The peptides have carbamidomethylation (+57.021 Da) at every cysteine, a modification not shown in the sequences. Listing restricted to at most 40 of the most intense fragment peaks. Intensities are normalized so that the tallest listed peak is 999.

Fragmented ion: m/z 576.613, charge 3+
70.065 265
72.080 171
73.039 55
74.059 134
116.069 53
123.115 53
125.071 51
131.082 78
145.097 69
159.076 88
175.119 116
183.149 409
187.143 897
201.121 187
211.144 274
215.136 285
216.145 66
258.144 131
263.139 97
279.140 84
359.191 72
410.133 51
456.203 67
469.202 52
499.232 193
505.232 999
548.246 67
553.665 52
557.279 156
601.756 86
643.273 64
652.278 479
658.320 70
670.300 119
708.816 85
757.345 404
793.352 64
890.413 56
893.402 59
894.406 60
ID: TIPITAGDDEGTSSAHR
Probability: 90%
Formula: C70H114N22O29
Calculated mass: 1726.8122 Da
Intensity explained: 73%
Bond coverage: 7 of 16
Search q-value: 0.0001
Source protein: Hsp20 type chaperone (hsp20, I3R6Z0)
Organism: Haloferax mediterranei
Stretches of unproven order: T1-I2, A6-G11, S13-H16
Marked peaks: 505.23 (y15+++); 187.14 (a2+); 652.28 (y13++); 183.15 (internal-IP-CO); 757.35 (y15++); 215.14 (b2+); 211.14 (internal-IP); 70.07 (imm. P); 557.28 (y5+); 74.06 (a1+); 175.12 (y1+); 159.08 (internal-GT); 601.76 (y12++); 708.82 (y14++); 279.14 (y5++); 131.08 (internal-GT-CO); 658.32 (y6+); 643.27 (y13-H2O++)

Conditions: The sample was sourced from Haloferax mediterranei ATCC 33500. The sample: strain: R-4 (ATCC 33500); material: membrane fraction (detergent micelles); genotype: wild type; treatment: anaerobic with 50 mM nitrate (denitrifying); time: 6 days anaerobic incubation; medium: 20% salt water with 0.5% yeast extract; extract: Triton X-100 solubilised membrane proteins; method: reversed-phase peptide LC, positive ESI QTOF, Auto MS/MS. The protease here was trypsin. Fragmentation method: CID.